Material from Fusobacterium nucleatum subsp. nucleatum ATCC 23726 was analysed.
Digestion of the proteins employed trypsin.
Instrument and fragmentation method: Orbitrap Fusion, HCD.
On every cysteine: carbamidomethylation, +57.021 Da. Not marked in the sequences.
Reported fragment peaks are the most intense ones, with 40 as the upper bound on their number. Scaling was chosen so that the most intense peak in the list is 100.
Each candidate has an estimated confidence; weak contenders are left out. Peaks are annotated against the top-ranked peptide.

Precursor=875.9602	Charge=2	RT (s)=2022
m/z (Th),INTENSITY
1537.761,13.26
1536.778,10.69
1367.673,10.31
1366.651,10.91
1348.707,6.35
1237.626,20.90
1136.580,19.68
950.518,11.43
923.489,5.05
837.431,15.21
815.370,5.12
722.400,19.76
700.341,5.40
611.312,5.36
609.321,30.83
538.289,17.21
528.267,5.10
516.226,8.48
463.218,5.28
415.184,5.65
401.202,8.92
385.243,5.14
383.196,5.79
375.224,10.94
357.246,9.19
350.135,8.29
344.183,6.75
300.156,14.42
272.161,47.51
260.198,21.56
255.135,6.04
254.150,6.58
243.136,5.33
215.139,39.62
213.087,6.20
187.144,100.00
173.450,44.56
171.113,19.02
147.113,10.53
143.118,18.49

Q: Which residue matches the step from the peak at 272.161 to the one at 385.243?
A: The gap comes to 113.082. The residue that fits is leucine or isoleucine (L/I), residue mass 113.084.

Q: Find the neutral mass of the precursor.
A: 1749.906 Da [(m/z − 1.00728) × 2].

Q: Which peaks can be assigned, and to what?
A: 143.118 (internal IG-CO) | 147.113 (y(1)) | 171.113 (internal IG) | 187.144 (a(2)) | 215.139 (b(2)) | 243.136 (internal LE) | 254.150 (b(3)-H2O) | 260.198 (y(2)) | 272.161 (b(3)) | 300.156 (internal GLE) | 344.183 (internal LET) | 350.135 (internal AYD) | 357.246 (a(4)) | 375.224 (y(3)) | 385.243 (b(4)) | 401.202 (internal GLET) | 415.184 (internal GELD) | 463.218 (internal DIAY) | 538.289 (y(4)) | 609.321 (y(5)) | 722.400 (y(6)) | 837.431 (y(7)) | 950.518 (y(8)) | 1136.580 (y(10)) | 1237.626 (y(11)) | 1366.651 (y(12)) | 1536.778 (y(14))

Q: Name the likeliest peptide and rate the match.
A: TIGLETGELDIAYDIK
Estimated confidence: high, 99%

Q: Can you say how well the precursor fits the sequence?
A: The m/z calculates to 875.9591, so the error is +1.3 ppm.

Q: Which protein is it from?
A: ABC transporter, substrate-binding protein, family 5 (oppA3, D5RBV3), residues 235 to 250.

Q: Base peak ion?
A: The ion a(2) accounts for m/z 187.144: the first 2 residues (TI), charge 1+, minus CO.